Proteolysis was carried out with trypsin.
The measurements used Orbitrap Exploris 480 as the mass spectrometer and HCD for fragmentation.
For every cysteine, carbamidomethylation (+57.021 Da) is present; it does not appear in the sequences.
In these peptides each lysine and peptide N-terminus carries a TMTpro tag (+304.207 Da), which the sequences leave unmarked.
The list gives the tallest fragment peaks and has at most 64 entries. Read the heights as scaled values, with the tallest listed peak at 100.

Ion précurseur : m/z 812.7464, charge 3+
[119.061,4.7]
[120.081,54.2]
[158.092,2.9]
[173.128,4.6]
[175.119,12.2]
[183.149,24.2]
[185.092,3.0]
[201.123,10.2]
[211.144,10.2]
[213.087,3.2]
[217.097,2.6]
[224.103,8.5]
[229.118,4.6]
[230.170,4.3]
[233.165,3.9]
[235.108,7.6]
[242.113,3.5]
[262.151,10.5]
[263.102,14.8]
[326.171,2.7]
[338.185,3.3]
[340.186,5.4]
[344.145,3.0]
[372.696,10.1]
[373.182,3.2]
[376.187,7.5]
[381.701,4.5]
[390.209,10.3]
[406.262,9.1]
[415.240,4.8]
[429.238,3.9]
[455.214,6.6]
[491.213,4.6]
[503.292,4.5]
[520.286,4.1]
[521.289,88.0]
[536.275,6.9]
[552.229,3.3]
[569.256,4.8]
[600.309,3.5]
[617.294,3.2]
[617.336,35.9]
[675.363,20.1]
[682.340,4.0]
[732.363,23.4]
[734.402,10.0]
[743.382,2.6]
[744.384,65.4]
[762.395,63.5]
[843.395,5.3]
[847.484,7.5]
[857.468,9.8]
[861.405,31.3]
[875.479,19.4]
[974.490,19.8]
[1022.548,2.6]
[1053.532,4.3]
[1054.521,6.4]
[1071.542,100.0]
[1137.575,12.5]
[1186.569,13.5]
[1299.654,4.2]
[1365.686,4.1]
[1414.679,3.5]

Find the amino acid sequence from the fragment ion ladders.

The precursor at m/z 812.7464, charge 3+, has a neutral mass of 2435.217 Da.

y-ion ladder, read starting at the C-terminus, from H2O plus a proton (19.018):
y1 175.119: +156.101 = R
y2 262.151: +87.032 = S
y3 390.209: +128.058 = Q
y4 503.292: +113.083 = L/I
y5 617.336: +114.044 = N
y6 732.363: +115.027 = D
y7 861.405: +129.042 = E
y8 974.490: +113.085 = L/I
y9 1071.542: +97.052 = P
y10 1186.569: +115.027 = D
y11 1299.654: +113.085 = L/I
y12 1414.679: +115.025 = D
Remaining mass between the last y ion and MH+: 1021.55 = residues left unassigned

The b ions, taken from the N-terminus, build up from a proton (1.007):
b1 406.262: +405.255 = T with the terminal +304.21
b2 521.289: +115.027 = D
b4 675.363: +154.074 = a gap, perhaps G + P
b5 762.395: +87.032 = S
b6 875.479: +113.084 = L/I
b7 1022.548: +147.069 = F
b8 1137.575: +115.027 = D
b10 1365.686: +228.111 = a gap, perhaps D + L/I, or E + V, or M + P

Putting the steps together: TD[154.074]SLFDLDPLEDNLQSR. This is not a full sequence. L is written for L/I.

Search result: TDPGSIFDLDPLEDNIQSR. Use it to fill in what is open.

PG accounts for the 154.074 gap (calc. 154.074).
The whole peptide comes to 2435.214 Da, against 2435.217 measured.

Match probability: 99%
Annotated peaks: F immonium at 120.08; y1-NH3 at 158.09; int(SI-CO) at 173.13; y1 at 175.12; int(PL-CO) at 183.15; int(DP-CO) at 185.09; int(SI) at 201.12; int(PL) at 211.14; int(DP) at 213.09; int(PGS-H2O) at 224.10; int(DL) at 229.12; int(FD-CO) at 235.11; int(PGS) at 242.11; y2 at 262.15; int(FD) at 263.10; int(LDP) at 326.17; int(PLE) at 340.19; int(DLD) at 344.15; y3-NH3 at 373.18; int(IFD) at 376.19; y3 at 390.21; b1 at 406.26; int(DPLE) at 455.21; int(FDLD) at 491.21; y4 at 503.29; b2 at 521.29; y9²⁺ at 536.28; int(PLEDN) at 569.26; y5-NH3 at 600.31; int(PGSIFD) at 617.29; y5 at 617.34; b4 at 675.36; int(PLEDNI) at 682.34; y6 at 732.36; a5 at 734.40; b5-H2O at 744.38; b5 at 762.40; y7-H2O at 843.40; a6 at 847.48; b6-H2O at 857.47; y7 at 861.41; b6 at 875.48; y8 at 974.49; b7 at 1022.55; y9-H2O at 1053.53; y9-NH3 at 1054.52; y9 at 1071.54; b8 at 1137.58; y10 at 1186.57; y11 at 1299.65; b10 at 1365.69; y12 at 1414.68